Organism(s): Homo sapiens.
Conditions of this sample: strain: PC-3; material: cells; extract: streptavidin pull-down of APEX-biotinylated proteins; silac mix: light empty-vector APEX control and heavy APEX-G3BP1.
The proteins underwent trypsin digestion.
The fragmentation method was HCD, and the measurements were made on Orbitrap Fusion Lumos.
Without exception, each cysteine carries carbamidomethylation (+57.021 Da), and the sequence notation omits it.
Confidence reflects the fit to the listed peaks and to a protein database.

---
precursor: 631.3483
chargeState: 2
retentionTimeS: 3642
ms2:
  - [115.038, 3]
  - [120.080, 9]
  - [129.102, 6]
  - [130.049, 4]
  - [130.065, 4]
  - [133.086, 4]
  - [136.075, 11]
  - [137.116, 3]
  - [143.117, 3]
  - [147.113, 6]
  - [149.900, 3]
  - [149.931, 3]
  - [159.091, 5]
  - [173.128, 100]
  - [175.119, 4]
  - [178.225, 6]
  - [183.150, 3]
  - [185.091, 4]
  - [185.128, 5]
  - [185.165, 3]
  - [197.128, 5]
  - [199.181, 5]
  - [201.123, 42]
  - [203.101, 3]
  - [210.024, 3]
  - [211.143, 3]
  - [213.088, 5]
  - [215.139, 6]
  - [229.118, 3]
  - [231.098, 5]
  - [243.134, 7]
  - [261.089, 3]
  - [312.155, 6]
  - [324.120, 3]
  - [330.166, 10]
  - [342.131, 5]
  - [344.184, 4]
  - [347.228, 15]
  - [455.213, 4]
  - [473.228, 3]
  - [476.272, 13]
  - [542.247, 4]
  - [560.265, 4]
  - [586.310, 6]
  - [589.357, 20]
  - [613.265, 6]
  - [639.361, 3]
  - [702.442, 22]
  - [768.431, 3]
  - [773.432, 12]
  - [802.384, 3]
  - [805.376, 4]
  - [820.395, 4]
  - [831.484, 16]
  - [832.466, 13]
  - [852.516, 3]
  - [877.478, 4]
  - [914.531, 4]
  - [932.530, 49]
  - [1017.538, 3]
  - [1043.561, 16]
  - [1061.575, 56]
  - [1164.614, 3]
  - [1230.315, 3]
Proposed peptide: SLETEILESLK (99%)
Chemical formula: C55H96N12O21; Monoisotopic mass: 1260.6813 Da; Matched intensity: 68%; Organism: Homo sapiens; Neutral mass: 1260.682 Da; Residues the ladder does not order: S1-L2, S9-L10
What each peak is: 129.102 y1-H2O, 147.113 y1, 173.128 a2, 201.123 b2, 203.101 internal ET-CO, 213.088 internal ET-H2O, 215.139 internal LE-CO, 231.098 internal ET, 243.134 internal LE, 312.155 b3-H2O, 330.166 b3, 344.184 internal LET, 347.228 y3, 473.228 internal LETE, 476.272 y4, 542.247 b5-H2O, 589.357 y5, 702.442 y6, 831.484 y7, 932.530 y8, 1043.561 y9-H2O, 1061.575 y9